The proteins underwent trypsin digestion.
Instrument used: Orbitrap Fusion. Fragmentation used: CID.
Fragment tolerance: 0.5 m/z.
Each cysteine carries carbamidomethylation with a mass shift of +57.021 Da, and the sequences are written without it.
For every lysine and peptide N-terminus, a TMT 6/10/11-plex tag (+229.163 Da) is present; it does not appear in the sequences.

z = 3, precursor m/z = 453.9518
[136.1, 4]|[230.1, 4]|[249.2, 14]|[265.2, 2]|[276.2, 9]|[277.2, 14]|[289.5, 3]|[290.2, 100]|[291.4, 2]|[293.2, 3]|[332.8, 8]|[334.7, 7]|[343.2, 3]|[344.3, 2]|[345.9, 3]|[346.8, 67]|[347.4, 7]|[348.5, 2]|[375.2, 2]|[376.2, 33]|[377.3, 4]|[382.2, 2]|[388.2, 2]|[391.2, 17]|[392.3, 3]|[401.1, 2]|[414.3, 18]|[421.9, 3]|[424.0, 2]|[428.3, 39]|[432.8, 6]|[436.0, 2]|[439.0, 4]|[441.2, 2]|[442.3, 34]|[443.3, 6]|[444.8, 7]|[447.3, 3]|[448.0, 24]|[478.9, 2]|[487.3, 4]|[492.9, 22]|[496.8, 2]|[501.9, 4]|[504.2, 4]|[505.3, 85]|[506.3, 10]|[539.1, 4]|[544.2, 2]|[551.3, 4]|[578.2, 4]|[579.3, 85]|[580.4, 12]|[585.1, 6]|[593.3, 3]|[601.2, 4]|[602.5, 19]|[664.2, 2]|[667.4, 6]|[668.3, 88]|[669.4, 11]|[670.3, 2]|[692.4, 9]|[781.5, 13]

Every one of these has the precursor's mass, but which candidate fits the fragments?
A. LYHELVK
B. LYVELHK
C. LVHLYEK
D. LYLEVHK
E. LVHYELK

C = LVHLYEK.

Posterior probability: 0.99
Fragment matches:
* 290.2 = b3++
* 668.3 = y3
* 505.3 = y2
* 579.3 = b3
* 346.8 = b4++
* 428.3 = b5++
* 442.3 = b2
* 376.2 = y1
* 448.0 = parent-H2O+++
* 492.9 = b6++
* 414.3 = a2
* 391.2 = y4++
* 781.5 = y4
* 580.4 = b3 isotope
* 669.4 = y3 isotope
* 506.3 = y2 isotope
* 692.4 = b4
* 443.3 = b2 isotope
* 136.1 = immonium Y
* 487.3 = y2-H2O
* 377.3 = y1 isotope
* 343.2 = b1